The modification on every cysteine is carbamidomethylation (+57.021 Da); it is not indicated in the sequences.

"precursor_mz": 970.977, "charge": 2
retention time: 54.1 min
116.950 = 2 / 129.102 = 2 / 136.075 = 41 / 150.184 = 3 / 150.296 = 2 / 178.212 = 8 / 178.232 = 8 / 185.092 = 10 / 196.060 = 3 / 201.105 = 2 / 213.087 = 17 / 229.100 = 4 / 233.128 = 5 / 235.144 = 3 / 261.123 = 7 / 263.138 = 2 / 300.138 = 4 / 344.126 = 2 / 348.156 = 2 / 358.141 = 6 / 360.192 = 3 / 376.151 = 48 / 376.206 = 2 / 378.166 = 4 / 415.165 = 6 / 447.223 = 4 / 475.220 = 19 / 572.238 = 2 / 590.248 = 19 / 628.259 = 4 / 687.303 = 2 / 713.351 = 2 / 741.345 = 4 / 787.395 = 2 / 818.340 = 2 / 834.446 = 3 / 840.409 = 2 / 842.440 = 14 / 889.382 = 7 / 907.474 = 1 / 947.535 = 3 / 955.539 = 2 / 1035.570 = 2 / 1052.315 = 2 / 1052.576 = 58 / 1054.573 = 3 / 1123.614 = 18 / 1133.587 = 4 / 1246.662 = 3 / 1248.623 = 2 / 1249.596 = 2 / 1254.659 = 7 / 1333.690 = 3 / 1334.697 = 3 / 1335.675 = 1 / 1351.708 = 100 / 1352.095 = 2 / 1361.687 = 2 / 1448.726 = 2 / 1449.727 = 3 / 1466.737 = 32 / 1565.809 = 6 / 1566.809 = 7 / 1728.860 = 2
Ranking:
  DPYVDPMAPLPRSGPEIS	99%
Molecular formula: C86H133N21O28S; Bonds covered: 8 of 17; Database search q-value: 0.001; Precursor neutral mass: 1939.939 Da; Residues the ladder does not order: D1-P2, P9-L10, P11-S18
Annotation: y_13 at 1351.71; y_10 at 1052.58; b_3 at 376.15; Imm-Y at 136.08; y_14 at 1466.74; b_4 at 475.22; b_5 at 590.25; y_11 at 1123.61; b_2 at 213.09; y_8 at 842.44; a_2 at 185.09; b_8 at 889.38; y_15 M+1 at 1566.81; y_12 at 1254.66; int(PY) at 261.12; int(DPMA) at 415.17; y_15 at 1565.81; b_3-H2O at 358.14; int(PY-CO) at 233.13; int(YVD) at 378.17; a_4 at 447.22; int(PM) at 229.10; int(PMA) at 300.14; int(YV-CO) at 235.14; y_14-H2O M+1 at 1449.73; y_13-NH3 at 1334.70; y_13-H2O at 1333.69; int(PYV) at 360.19; y_14-H2O at 1448.73; b_5-H2O at 572.24; b_6 at 687.30; b_7 at 818.34; int(PM-CO) at 201.11; y_16 at 1728.86; int(DPM) at 344.13; int(YV) at 263.14; a_3 at 348.16

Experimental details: Organisms in this study: Hordeum vulgare subsp. vulgare and Komagataella phaffii. Digestion: none; peptides measured without protease treatment. For these measurements the instrument was Orbitrap Fusion Lumos and fragmentation was done by HCD.